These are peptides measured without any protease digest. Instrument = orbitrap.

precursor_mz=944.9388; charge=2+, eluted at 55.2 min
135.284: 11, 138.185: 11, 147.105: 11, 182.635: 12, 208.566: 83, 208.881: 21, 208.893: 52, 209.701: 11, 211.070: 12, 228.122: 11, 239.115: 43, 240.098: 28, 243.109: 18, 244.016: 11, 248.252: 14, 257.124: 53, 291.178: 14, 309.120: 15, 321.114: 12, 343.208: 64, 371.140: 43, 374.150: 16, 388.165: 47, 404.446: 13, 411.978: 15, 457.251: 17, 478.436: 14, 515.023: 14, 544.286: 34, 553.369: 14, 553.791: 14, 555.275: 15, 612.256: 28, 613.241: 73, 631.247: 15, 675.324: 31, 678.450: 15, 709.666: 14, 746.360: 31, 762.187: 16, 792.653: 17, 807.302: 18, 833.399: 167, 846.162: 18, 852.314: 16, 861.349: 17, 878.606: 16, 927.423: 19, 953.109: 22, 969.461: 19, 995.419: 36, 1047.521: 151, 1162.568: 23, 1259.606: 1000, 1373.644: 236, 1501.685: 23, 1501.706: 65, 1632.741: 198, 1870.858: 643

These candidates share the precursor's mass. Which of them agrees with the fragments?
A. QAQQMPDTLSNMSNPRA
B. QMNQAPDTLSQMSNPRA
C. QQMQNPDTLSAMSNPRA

It is C, QQMQNPDTLSAMSNPRA. Counting the matched b and y ions gives 4 for A, 5 for B and 13 for C.

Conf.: confident, 99%
Interpreted peaks: 343.208 (y3), 457.251 (y4), 544.286 (y5), 675.324 (y6), 746.360 (y7), 833.399 (y8), 1047.521 (y10), 1259.606 (y12), 1373.644 (y13), 1501.706 (y14), 1632.741 (y15), 257.124 (b2), 388.165 (b3), 239.115 (b2-H2O), 240.098 (b2-NH3), 371.140 (b3-NH3), 612.256 (b5-H2O), 613.241 (b5-NH3), 243.109 (internal QN), 374.150 (internal MQN)